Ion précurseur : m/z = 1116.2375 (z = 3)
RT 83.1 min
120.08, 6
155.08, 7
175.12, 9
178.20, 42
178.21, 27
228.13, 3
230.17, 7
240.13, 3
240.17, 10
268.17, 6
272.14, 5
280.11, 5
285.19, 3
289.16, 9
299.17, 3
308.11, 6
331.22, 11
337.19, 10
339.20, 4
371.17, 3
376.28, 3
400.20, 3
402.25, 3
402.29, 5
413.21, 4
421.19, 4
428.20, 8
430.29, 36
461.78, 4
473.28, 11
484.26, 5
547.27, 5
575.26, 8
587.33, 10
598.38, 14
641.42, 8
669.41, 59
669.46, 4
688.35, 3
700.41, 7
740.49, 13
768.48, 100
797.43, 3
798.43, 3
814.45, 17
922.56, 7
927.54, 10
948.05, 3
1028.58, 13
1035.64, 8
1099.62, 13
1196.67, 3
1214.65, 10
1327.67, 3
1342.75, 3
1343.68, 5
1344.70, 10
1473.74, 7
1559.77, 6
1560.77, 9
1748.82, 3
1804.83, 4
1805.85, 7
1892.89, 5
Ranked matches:
1) [TMT6plex]-TVPAAVPGIC[Carbamidomethyl]FLSGGMSEEDATLNLNAINR	0.99
PTMs: a TMT 6/10/11-plex tag on the N-terminus and carbamidomethylation on C10
Formula: C141[13C]4H237N38[15N]O47S2
Explained intensity: 77%
From protein: Fructose-bisphosphate aldolase B (Aldob, Q91Y97)
Position in protein: 260-289
Protein's organism: Mus musculus
Observed mass: 3345.691 Da
Peak identities:
120.08: Imm-F
155.08: internal PG
175.12: y1
228.13: internal LN
230.17: tag ion
240.13: internal PAA
268.17: internal VPA
272.14: y2-NH3
280.11: internal C[Carbamidomethyl]F-CO
289.16: y2
299.17: internal LNA
308.11: internal C[Carbamidomethyl]F
331.22: b1
339.20: internal VPAA
402.25: y3
402.29: a2
413.21: internal NLNA
421.19: internal IC[Carbamidomethyl]F
428.20: internal PGIC[Carbamidomethyl]
430.29: b2
473.28: y4
575.26: internal PGIC[Carbamidomethyl]F
587.33: y5
598.38: b4
641.42: a5
669.41: b5
688.35: internal PGIC[Carbamidomethyl]FL
700.41: y6
740.49: a6
768.48: b6
797.43: y7-NH3
798.43: y7-NH3 iso1
814.45: y7
922.56: b8
927.54: y8
1028.58: y9
1035.64: b9
1099.62: y10
1214.65: y11
1342.75: b11
1343.68: y12
1559.77: y14
1560.77: y14 iso1
1804.83: y17
1805.85: y17 iso1

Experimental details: Source species: Mus musculus. Sample details: run type: fraction series; material: liver; genotype: Hlcs floxed; time: 24 h fasted; tmt mix: eGFP-injected control and iCre-injected Hlcs liver knockout; fraction: 8. Proteins were proteolysed with trypsin. Instrument: Orbitrap Fusion Lumos (fragmentation by HCD).